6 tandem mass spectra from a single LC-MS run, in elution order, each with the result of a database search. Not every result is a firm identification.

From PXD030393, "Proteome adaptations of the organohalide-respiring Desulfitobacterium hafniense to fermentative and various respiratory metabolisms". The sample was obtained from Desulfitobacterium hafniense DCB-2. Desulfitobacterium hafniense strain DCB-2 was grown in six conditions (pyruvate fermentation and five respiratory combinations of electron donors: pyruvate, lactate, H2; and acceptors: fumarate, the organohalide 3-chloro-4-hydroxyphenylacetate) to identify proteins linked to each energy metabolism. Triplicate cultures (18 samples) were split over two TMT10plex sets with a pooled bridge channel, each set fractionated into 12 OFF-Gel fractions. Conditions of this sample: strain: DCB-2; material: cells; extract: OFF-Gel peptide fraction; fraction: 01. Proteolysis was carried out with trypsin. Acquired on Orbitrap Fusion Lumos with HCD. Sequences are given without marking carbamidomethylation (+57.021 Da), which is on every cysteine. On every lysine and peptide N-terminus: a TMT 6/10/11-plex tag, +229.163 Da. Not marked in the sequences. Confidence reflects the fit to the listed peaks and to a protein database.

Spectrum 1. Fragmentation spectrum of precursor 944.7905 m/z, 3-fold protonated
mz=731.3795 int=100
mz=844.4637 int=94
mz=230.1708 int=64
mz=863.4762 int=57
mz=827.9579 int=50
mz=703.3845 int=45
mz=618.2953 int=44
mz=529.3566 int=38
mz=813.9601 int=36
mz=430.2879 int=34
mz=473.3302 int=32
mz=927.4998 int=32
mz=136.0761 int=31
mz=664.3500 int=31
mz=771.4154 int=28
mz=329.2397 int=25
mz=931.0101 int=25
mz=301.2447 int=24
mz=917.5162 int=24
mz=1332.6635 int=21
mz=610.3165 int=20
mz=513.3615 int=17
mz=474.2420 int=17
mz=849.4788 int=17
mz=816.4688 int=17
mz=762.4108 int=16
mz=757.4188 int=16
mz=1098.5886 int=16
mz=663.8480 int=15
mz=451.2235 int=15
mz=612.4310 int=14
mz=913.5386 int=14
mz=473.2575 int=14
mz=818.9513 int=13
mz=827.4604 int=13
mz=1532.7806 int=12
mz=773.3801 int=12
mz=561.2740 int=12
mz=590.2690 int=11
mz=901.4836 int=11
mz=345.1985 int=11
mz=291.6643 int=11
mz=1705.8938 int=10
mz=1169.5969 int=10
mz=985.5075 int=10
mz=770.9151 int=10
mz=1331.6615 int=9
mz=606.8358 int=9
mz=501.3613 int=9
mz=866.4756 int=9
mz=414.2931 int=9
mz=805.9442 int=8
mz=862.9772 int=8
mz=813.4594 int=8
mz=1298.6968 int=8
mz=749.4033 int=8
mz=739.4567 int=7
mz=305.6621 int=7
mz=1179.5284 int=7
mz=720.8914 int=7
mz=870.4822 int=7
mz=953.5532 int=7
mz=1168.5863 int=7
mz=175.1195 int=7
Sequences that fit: {"QDHYQYDQYTVLDTVIM(ox)GNQR": "90%"}
Precursor mass error: +3.9 ppm; Matched intensity: 18%; Bond coverage: 7 of 20; Precursor neutral mass: 2831.350 Da
Assigned peaks:
mz=731.3795 int=100 ?
mz=844.4637 int=94 ?
mz=230.1708 int=64 cleaved tag
mz=863.4762 int=57 ?
mz=827.9579 int=50 ?
mz=703.3845 int=45 ?
mz=618.2953 int=44 ?
mz=529.3566 int=38 ?
mz=813.9601 int=36 ?
mz=430.2879 int=34 ?
mz=473.3302 int=32 ?
mz=927.4998 int=32 ?
mz=136.0761 int=31 immonium Y
mz=664.3500 int=31 ?
mz=771.4154 int=28 ?
mz=329.2397 int=25 ?
mz=931.0101 int=25 ?
mz=301.2447 int=24 ?
mz=917.5162 int=24 ?
mz=1332.6635 int=21 ?
mz=610.3165 int=20 b3
mz=513.3615 int=17 ?
mz=474.2420 int=17 y4
mz=849.4788 int=17 ?
mz=816.4688 int=17 ?
mz=762.4108 int=16 ?
mz=757.4188 int=16 ?
mz=1098.5886 int=16 y10-CH4SO
mz=663.8480 int=15 ?
mz=451.2235 int=15 b5²⁺
mz=612.4310 int=14 ?
mz=913.5386 int=14 ?
mz=473.2575 int=14 b2
mz=818.9513 int=13 ?
mz=827.4604 int=13 ?
mz=1532.7806 int=12 ?
mz=773.3801 int=12 b4
mz=561.2740 int=12 ?
mz=590.2690 int=11 b7²⁺
mz=901.4836 int=11 ?
mz=345.1985 int=11 ?
mz=291.6643 int=11 ?
mz=1705.8938 int=10 ?
mz=1169.5969 int=10 ?
mz=985.5075 int=10 y9-CH4SO
mz=770.9151 int=10 ?
mz=1331.6615 int=9 ?
mz=606.8358 int=9 ?
mz=501.3613 int=9 ?
mz=866.4756 int=9 ?
mz=414.2931 int=9 ?
mz=805.9442 int=8 ?
mz=862.9772 int=8 ?
mz=813.4594 int=8 ?
mz=1298.6968 int=8 ?
mz=749.4033 int=8 ?
mz=739.4567 int=7 ?
mz=305.6621 int=7 b3²⁺
mz=1179.5284 int=7 b7
mz=720.8914 int=7 ?
mz=870.4822 int=7 y8-CH4SO
mz=953.5532 int=7 ?
mz=1168.5863 int=7 ?
mz=175.1195 int=7 y1

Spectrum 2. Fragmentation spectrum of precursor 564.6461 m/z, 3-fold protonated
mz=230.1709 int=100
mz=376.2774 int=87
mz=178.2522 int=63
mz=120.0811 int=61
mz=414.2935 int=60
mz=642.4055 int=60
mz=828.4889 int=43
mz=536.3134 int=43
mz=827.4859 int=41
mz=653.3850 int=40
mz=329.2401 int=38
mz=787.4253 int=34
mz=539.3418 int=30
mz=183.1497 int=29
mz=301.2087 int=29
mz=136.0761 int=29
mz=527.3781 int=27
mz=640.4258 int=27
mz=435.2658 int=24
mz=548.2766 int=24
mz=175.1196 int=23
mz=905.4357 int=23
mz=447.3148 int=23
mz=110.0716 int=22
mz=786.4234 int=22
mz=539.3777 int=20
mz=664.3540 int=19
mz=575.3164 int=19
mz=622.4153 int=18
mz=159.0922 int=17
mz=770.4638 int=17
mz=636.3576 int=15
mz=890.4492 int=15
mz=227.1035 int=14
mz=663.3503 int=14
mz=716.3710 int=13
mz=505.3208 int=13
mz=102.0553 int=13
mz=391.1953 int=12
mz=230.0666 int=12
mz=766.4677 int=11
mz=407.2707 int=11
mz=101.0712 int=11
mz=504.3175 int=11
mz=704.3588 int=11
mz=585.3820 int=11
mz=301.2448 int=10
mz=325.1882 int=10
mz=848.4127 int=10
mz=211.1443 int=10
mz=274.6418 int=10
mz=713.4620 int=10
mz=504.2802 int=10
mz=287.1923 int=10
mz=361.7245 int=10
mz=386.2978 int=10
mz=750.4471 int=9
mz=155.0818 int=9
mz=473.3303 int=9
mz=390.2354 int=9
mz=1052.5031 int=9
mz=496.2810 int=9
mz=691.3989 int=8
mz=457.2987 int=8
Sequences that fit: {"VPITFGGSEALSER": "99%"}
Precursor mass error: +4.2 ppm; Matched intensity: 27%; Bond coverage: 10 of 13; Precursor neutral mass: 1690.916 Da
Assigned peaks:
mz=230.1709 int=100 cleaved tag
mz=376.2774 int=87 ?
mz=178.2522 int=63 ?
mz=120.0811 int=61 immonium F
mz=414.2935 int=60 ?
mz=642.4055 int=60 ?
mz=828.4889 int=43 ?
mz=536.3134 int=43 ?
mz=827.4859 int=41 ?
mz=653.3850 int=40 ?
mz=329.2401 int=38 b1
mz=787.4253 int=34 ?
mz=539.3418 int=30 ?
mz=183.1497 int=29 ?
mz=301.2087 int=29 ?
mz=136.0761 int=29 ?
mz=527.3781 int=27 ?
mz=640.4258 int=27 b4
mz=435.2658 int=24 ?
mz=548.2766 int=24 ?
mz=175.1196 int=23 y1
mz=905.4357 int=23 y9
mz=447.3148 int=23 ?
mz=110.0716 int=22 ?
mz=786.4234 int=22 ?
mz=539.3777 int=20 b3
mz=664.3540 int=19 ?
mz=575.3164 int=19 y5
mz=622.4153 int=18 b4-H2O
mz=159.0922 int=17 ?
mz=770.4638 int=17 ?
mz=636.3576 int=15 ?
mz=890.4492 int=15 ?
mz=227.1035 int=14 ?
mz=663.3503 int=14 ?
mz=716.3710 int=13 ?
mz=505.3208 int=13 ?
mz=102.0553 int=13 immonium E
mz=391.1953 int=12 y3
mz=230.0666 int=12 ?
mz=766.4677 int=11 ?
mz=407.2707 int=11 ?
mz=101.0712 int=11 ?
mz=504.3175 int=11 ?
mz=704.3588 int=11 y6
mz=585.3820 int=11 ?
mz=301.2448 int=10 a1
mz=325.1882 int=10 ?
mz=848.4127 int=10 y8
mz=211.1443 int=10 ?
mz=274.6418 int=10 ?
mz=713.4620 int=10 ?
mz=504.2802 int=10 y4
mz=287.1923 int=10 ?
mz=361.7245 int=10 ?
mz=386.2978 int=10 ?
mz=750.4471 int=9 ?
mz=155.0818 int=9 ?
mz=473.3303 int=9 ?
mz=390.2354 int=9 ?
mz=1052.5031 int=9 y10
mz=496.2810 int=9 ?
mz=691.3989 int=8 ?
mz=457.2987 int=8 ?

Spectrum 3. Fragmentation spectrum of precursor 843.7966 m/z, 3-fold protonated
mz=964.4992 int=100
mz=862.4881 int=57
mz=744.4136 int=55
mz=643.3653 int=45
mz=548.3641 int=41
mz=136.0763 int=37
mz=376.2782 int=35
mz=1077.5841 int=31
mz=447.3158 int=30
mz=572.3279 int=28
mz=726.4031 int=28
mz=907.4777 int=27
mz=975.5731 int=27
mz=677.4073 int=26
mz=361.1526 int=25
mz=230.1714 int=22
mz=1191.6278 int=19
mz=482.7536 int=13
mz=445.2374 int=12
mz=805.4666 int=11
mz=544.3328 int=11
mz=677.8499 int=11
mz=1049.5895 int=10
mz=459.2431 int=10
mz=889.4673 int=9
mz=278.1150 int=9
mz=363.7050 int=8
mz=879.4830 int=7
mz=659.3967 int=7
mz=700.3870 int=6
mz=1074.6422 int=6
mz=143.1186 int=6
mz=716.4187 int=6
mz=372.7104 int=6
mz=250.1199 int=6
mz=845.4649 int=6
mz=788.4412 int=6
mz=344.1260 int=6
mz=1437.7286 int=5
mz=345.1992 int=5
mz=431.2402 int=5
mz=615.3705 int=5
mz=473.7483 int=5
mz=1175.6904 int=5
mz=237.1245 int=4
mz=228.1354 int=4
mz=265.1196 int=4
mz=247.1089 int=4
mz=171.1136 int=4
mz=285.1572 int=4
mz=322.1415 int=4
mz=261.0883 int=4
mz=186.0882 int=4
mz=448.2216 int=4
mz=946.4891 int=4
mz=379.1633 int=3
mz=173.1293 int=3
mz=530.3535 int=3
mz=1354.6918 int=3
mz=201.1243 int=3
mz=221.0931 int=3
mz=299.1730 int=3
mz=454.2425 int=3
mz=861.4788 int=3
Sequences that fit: {"DGGLATYGINYTVLGQETAK": "99%"}
Precursor mass error: +6.0 ppm; Matched intensity: 91%; Bond coverage: 18 of 19; Precursor neutral mass: 2528.368 Da
Assigned peaks:
mz=964.4992 int=100 b8
mz=862.4881 int=57 y6
mz=744.4136 int=55 b6
mz=643.3653 int=45 b5
mz=548.3641 int=41 y3
mz=136.0763 int=37 immonium Y
mz=376.2782 int=35 y1
mz=1077.5841 int=31 b9
mz=447.3158 int=30 y2
mz=572.3279 int=28 b4
mz=726.4031 int=28 b6-H2O
mz=907.4777 int=27 b7
mz=975.5731 int=27 y7
mz=677.4073 int=26 y4
mz=361.1526 int=25 internal NYT-H2O
mz=230.1714 int=22 cleaved tag
mz=1191.6278 int=19 b10
mz=482.7536 int=13 ?
mz=445.2374 int=12 ?
mz=805.4666 int=11 y5
mz=544.3328 int=11 a4
mz=677.8499 int=11 ?
mz=1049.5895 int=10 a9
mz=459.2431 int=10 b3
mz=889.4673 int=9 b7-H2O
mz=278.1150 int=9 internal NY
mz=363.7050 int=8 ?
mz=879.4830 int=7 a7
mz=659.3967 int=7 y4-H2O
mz=700.3870 int=6 ?
mz=1074.6422 int=6 y8
mz=143.1186 int=6 internal GL-CO
mz=716.4187 int=6 a6
mz=372.7104 int=6 ?
mz=250.1199 int=6 internal NY-CO
mz=845.4649 int=6 y6-NH3
mz=788.4412 int=6 y5-NH3
mz=344.1260 int=6 ?
mz=1437.7286 int=5 b12-H2O
mz=345.1992 int=5 b1
mz=431.2402 int=5 ?
mz=615.3705 int=5 a5
mz=473.7483 int=5 ?
mz=1175.6904 int=5 y9
mz=237.1245 int=4 internal TY-CO
mz=228.1354 int=4 internal IN
mz=265.1196 int=4 internal TY
mz=247.1089 int=4 internal TY-H2O
mz=171.1136 int=4 internal GL
mz=285.1572 int=4 internal GIN
mz=322.1415 int=4 internal TYG
mz=261.0883 int=4 ?
mz=186.0882 int=4 internal GQ
mz=448.2216 int=4 internal YGIN
mz=946.4891 int=4 b8-H2O
mz=379.1633 int=3 internal NYT
mz=173.1293 int=3 internal TV-CO
mz=530.3535 int=3 y3-H2O
mz=1354.6918 int=3 b11
mz=201.1243 int=3 internal TV
mz=221.0931 int=3 internal YG
mz=299.1730 int=3 internal LGQ
mz=454.2425 int=3 ?
mz=861.4788 int=3 ?

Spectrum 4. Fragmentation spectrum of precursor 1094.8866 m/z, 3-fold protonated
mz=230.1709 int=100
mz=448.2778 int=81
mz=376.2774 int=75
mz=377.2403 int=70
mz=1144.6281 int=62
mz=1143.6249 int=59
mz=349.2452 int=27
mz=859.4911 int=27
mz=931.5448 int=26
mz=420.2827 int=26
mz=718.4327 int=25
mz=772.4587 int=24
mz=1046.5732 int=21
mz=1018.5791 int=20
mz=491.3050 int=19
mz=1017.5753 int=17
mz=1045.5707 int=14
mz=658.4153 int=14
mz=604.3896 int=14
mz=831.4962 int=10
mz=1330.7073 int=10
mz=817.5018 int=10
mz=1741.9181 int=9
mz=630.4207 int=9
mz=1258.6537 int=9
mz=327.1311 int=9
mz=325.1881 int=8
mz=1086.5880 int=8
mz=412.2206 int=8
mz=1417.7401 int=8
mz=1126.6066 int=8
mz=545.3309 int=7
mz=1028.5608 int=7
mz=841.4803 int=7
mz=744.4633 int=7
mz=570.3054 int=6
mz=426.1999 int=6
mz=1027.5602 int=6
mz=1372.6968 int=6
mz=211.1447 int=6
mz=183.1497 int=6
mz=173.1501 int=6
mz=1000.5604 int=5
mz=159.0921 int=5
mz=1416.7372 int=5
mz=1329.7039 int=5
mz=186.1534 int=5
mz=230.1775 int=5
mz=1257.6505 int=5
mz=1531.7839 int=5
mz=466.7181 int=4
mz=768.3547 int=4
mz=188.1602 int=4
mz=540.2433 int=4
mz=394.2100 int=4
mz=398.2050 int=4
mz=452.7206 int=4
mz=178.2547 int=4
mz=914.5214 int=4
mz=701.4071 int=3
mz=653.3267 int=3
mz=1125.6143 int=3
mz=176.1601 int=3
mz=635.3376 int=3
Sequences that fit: {"GQYGHCWIEIEPLEQGSGFEFVNK": "55%", "anything else": "45%"}
Precursor neutral mass: 3281.638 Da
Assigned peaks:
mz=230.1709 int=100 cleaved tag
mz=448.2778 int=81 ?
mz=376.2774 int=75 y1
mz=377.2403 int=70 ?
mz=1144.6281 int=62 ?
mz=1143.6249 int=59 ?
mz=349.2452 int=27 ?
mz=859.4911 int=27 ?
mz=931.5448 int=26 ?
mz=420.2827 int=26 ?
mz=718.4327 int=25 ?
mz=772.4587 int=24 ?
mz=1046.5732 int=21 ?
mz=1018.5791 int=20 ?
mz=491.3050 int=19 ?
mz=1017.5753 int=17 ?
mz=1045.5707 int=14 ?
mz=658.4153 int=14 ?
mz=604.3896 int=14 ?
mz=831.4962 int=10 ?
mz=1330.7073 int=10 ?
mz=817.5018 int=10 ?
mz=1741.9181 int=9 ?
mz=630.4207 int=9 ?
mz=1258.6537 int=9 ?
mz=327.1311 int=9 ?
mz=325.1881 int=8 ?
mz=1086.5880 int=8 ?
mz=412.2206 int=8 ?
mz=1417.7401 int=8 ?
mz=1126.6066 int=8 ?
mz=545.3309 int=7 ?
mz=1028.5608 int=7 ?
mz=841.4803 int=7 ?
mz=744.4633 int=7 ?
mz=570.3054 int=6 y8-NH3²⁺
mz=426.1999 int=6 ?
mz=1027.5602 int=6 ?
mz=1372.6968 int=6 ?
mz=211.1447 int=6 ?
mz=183.1497 int=6 ?
mz=173.1501 int=6 ?
mz=1000.5604 int=5 ?
mz=159.0921 int=5 immonium W
mz=1416.7372 int=5 ?
mz=1329.7039 int=5 ?
mz=186.1534 int=5 ?
mz=230.1775 int=5 ?
mz=1257.6505 int=5 ?
mz=1531.7839 int=5 ?
mz=466.7181 int=4 b6²⁺
mz=768.3547 int=4 ?
mz=188.1602 int=4 ?
mz=540.2433 int=4 ?
mz=394.2100 int=4 ?
mz=398.2050 int=4 ?
mz=452.7206 int=4 ?
mz=178.2547 int=4 ?
mz=914.5214 int=4 ?
mz=701.4071 int=3 ?
mz=653.3267 int=3 ?
mz=1125.6143 int=3 ?
mz=176.1601 int=3 ?
mz=635.3376 int=3 b4
Looks chimeric with: FAPLNSWPDNVNLDK (2+, m/z 1094.60): b2 448.2778, y2 491.3050, b3 545.3309, y3 604.3896, b4 658.4153, y4 718.4327, b5 772.4587, y5 817.5018, b6 859.4911, y6 931.5448, b7 1045.5707, y7 1046.5732, y8 1143.6249, b9 1257.6505, y9 1329.7039, y10 1416.7372

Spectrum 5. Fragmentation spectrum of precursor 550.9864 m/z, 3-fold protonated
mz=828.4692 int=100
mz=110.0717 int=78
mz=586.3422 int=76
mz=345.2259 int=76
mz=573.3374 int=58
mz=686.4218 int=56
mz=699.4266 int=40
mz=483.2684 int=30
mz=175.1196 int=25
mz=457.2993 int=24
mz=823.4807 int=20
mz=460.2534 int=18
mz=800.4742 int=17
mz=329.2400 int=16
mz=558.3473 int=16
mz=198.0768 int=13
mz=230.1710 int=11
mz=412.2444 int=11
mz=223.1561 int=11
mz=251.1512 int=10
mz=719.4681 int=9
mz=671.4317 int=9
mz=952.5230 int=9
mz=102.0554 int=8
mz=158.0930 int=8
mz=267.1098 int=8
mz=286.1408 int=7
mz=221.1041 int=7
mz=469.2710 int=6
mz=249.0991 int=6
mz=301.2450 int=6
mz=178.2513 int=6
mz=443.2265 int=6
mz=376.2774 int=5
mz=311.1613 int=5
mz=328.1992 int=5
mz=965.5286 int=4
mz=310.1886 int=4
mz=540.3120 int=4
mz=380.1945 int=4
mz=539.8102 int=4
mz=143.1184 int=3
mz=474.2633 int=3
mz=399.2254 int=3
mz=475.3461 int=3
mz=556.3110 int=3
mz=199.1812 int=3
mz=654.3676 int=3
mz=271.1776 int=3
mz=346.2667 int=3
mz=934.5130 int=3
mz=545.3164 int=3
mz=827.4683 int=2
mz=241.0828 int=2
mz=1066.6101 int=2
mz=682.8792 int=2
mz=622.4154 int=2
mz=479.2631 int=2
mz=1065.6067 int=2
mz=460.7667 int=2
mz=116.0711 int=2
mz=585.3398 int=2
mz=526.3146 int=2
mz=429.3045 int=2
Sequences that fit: {"VQELEHLIDGLR": "99%"}
Precursor mass error: +4.2 ppm; Matched intensity: 90%; Bond coverage: 10 of 11; Precursor neutral mass: 1649.937 Da
Assigned peaks:
mz=828.4692 int=100 b5
mz=110.0717 int=78 immonium H
mz=586.3422 int=76 b3
mz=345.2259 int=76 y3
mz=573.3374 int=58 y5
mz=686.4218 int=56 y6
mz=699.4266 int=40 b4
mz=483.2684 int=30 b6²⁺
mz=175.1196 int=25 y1
mz=457.2993 int=24 b2
mz=823.4807 int=20 y7
mz=460.2534 int=18 y4
mz=800.4742 int=17 a5
mz=329.2400 int=16 b1
mz=558.3473 int=16 a3
mz=198.0768 int=13 ?
mz=230.1710 int=11 cleaved tag
mz=412.2444 int=11 y7²⁺
mz=223.1561 int=11 internal HL-CO
mz=251.1512 int=10 internal HL
mz=719.4681 int=9 ?
mz=671.4317 int=9 a4
mz=952.5230 int=9 y8
mz=102.0554 int=8 immonium E
mz=158.0930 int=8 y1-NH3
mz=267.1098 int=8 internal EH
mz=286.1408 int=7 internal IDG
mz=221.1041 int=7 ?
mz=469.2710 int=6 ?
mz=249.0991 int=6 internal EH-H2O
mz=301.2450 int=6 a1
mz=178.2513 int=6 ?
mz=443.2265 int=6 y4-NH3
mz=376.2774 int=5 ?
mz=311.1613 int=5 ?
mz=328.1992 int=5 y3-NH3
mz=965.5286 int=4 b6
mz=310.1886 int=4 ?
mz=540.3120 int=4 b7²⁺ 13C
mz=380.1945 int=4 internal LEH
mz=539.8102 int=4 b7²⁺
mz=143.1184 int=3 ?
mz=474.2633 int=3 b6-H2O²⁺
mz=399.2254 int=3 internal LIDG
mz=475.3461 int=3 ?
mz=556.3110 int=3 y5-NH3
mz=199.1812 int=3 ?
mz=654.3676 int=3 ?
mz=271.1776 int=3 y2-NH3
mz=346.2667 int=3 ?
mz=934.5130 int=3 y8-H2O
mz=545.3164 int=3 p-NH3³⁺
mz=827.4683 int=2 ?
mz=241.0828 int=2 ?
mz=1066.6101 int=2 y9 13C
mz=682.8792 int=2 ?
mz=622.4154 int=2 ?
mz=479.2631 int=2 internal HLID
mz=1065.6067 int=2 y9
mz=460.7667 int=2 ?
mz=116.0711 int=2 ?
mz=585.3398 int=2 ?
mz=526.3146 int=2 ?
mz=429.3045 int=2 a2

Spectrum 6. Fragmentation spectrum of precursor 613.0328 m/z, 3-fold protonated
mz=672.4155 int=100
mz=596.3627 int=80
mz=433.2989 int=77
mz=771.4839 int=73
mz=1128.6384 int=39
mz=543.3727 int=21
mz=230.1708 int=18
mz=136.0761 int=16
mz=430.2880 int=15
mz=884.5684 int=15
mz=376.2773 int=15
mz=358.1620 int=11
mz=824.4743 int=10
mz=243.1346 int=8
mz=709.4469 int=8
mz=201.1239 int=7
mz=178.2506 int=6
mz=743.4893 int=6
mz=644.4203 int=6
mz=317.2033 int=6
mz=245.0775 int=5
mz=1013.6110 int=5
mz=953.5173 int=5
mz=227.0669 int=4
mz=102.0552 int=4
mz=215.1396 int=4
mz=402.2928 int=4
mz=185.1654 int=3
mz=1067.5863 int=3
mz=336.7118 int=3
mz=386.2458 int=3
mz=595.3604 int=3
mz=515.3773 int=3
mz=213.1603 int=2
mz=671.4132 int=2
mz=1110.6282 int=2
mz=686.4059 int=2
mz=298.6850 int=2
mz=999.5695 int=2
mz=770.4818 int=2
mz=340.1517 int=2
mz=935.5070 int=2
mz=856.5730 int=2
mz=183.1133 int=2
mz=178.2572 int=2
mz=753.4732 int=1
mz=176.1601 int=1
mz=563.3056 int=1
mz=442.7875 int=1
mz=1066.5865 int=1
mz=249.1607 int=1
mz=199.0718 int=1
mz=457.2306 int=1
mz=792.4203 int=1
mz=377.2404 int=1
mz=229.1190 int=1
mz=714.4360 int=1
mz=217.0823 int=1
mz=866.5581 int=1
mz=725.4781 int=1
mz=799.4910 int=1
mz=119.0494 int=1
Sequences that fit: {"SLLEVLEDIYGK": "99%"}
Precursor mass error: +6.3 ppm; Matched intensity: 93%; Bond coverage: 11 of 11; Precursor neutral mass: 1836.077 Da
Assigned peaks:
mz=672.4155 int=100 b4
mz=596.3627 int=80 y3
mz=433.2989 int=77 y2
mz=771.4839 int=73 b5
mz=1128.6384 int=39 b8
mz=543.3727 int=21 b3
mz=230.1708 int=18 cleaved tag
mz=136.0761 int=16 immonium Y
mz=430.2880 int=15 b2
mz=884.5684 int=15 b6
mz=376.2773 int=15 y1
mz=358.1620 int=11 internal LED
mz=824.4743 int=10 y5
mz=243.1346 int=8 internal LE
mz=709.4469 int=8 y4
mz=201.1239 int=7 internal EV-CO
mz=178.2506 int=6 ?
mz=743.4893 int=6 a5
mz=644.4203 int=6 a4
mz=317.2033 int=6 b1
mz=245.0775 int=5 internal ED
mz=1013.6110 int=5 b7
mz=953.5173 int=5 y6
mz=227.0669 int=4 internal ED-H2O
mz=102.0552 int=4 immonium E
mz=215.1396 int=4 internal LE-CO
mz=402.2928 int=4 a2
mz=185.1654 int=3 internal VL-CO
mz=1067.5863 int=3 ?
mz=336.7118 int=3 ?
mz=386.2458 int=3 ?
mz=595.3604 int=3 ?
mz=515.3773 int=3 a3
mz=213.1603 int=2 internal VL
mz=671.4132 int=2 ?
mz=1110.6282 int=2 b8-H2O
mz=686.4059 int=2 ?
mz=298.6850 int=2 y3²⁺
mz=999.5695 int=2 ?
mz=770.4818 int=2 ?
mz=340.1517 int=2 internal LED-H2O
mz=935.5070 int=2 y6-H2O
mz=856.5730 int=2 a6
mz=183.1133 int=2 ?
mz=178.2572 int=2 ?
mz=753.4732 int=1 b5-H2O
mz=176.1601 int=1 ?
mz=563.3056 int=1 ?
mz=442.7875 int=1 ?
mz=1066.5865 int=1 ?
mz=249.1607 int=1 ?
mz=199.0718 int=1 ?
mz=457.2306 int=1 internal VLED
mz=792.4203 int=1 ?
mz=377.2404 int=1 ?
mz=229.1190 int=1 internal EV
mz=714.4360 int=1 ?
mz=217.0823 int=1 internal ED-CO
mz=866.5581 int=1 b6-H2O
mz=725.4781 int=1 ?
mz=799.4910 int=1 ?
mz=119.0494 int=1 ?